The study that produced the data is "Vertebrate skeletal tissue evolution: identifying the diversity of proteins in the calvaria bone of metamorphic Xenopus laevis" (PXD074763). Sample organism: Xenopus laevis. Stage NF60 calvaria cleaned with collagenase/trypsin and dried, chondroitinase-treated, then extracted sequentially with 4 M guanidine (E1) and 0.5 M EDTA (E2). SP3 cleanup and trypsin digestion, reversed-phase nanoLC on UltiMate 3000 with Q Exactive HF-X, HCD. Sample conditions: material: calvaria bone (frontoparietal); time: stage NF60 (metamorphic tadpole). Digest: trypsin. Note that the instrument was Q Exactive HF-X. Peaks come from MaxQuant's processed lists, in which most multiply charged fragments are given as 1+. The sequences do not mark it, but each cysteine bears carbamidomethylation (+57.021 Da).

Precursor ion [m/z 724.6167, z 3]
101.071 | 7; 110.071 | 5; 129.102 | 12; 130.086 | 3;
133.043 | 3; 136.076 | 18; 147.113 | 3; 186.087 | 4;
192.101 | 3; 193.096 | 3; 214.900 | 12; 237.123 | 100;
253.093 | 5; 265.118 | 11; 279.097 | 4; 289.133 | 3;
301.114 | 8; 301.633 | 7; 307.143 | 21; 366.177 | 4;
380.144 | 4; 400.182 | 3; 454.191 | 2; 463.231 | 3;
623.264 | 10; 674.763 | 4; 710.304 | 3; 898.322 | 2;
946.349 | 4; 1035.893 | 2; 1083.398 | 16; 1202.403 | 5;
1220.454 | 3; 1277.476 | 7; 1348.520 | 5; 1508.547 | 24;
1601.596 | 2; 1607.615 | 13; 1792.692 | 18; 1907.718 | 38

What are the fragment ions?
101.071 → immonium Q
110.071 → immonium H
129.102 → y(1)-H2O
130.086 → y(1)-NH3
133.043 → immonium C(cam)
136.076 → immonium Y
147.113 → y(1)
186.087 → internal GQ
237.123 → a(2)
265.118 → b(2)
279.097 → internal YD
289.133 → y(2)-H2O
301.114 → internal DGQ
307.143 → y(2)
380.144 → b(3)
400.182 → internal DGQV
463.231 → y(4)
623.264 → y(5)
674.763 → y(12)++
898.322 → y(7)
1035.893 → y(18)++
1083.398 → y(9)
1220.454 → y(10)
1277.476 → y(11)
1348.520 → y(12)
1508.547 → y(13)
1607.615 → y(14)
1792.692 → y(16)
1907.718 → y(17)

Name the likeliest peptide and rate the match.
TYDGQVCAGHGQCDCGVCK, 99%

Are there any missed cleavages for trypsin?
No site was missed.